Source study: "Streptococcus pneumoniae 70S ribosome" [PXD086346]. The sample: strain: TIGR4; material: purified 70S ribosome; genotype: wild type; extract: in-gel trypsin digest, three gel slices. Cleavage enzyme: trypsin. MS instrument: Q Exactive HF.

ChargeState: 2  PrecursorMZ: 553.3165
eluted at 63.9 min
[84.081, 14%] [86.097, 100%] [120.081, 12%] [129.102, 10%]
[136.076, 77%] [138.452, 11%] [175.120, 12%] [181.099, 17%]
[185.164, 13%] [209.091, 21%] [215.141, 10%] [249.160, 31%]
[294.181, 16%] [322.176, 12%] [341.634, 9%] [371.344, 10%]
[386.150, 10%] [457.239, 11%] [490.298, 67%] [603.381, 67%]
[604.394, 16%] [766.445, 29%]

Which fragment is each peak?
- 175.120: y1
- 490.298: y4
- 603.381: y5
- 766.445: y6
- 209.091: b2-H2O
- 322.176: b3-H2O
- 215.141: internal LT
- 86.097: immonium L/I
- 136.076: immonium Y

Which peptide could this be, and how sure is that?
EPLYLTTLR [99%]

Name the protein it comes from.
Putative ABC transporter ATP-binding protein SP_0483 (SP_0483, Q97SA3), residues 247 to 255.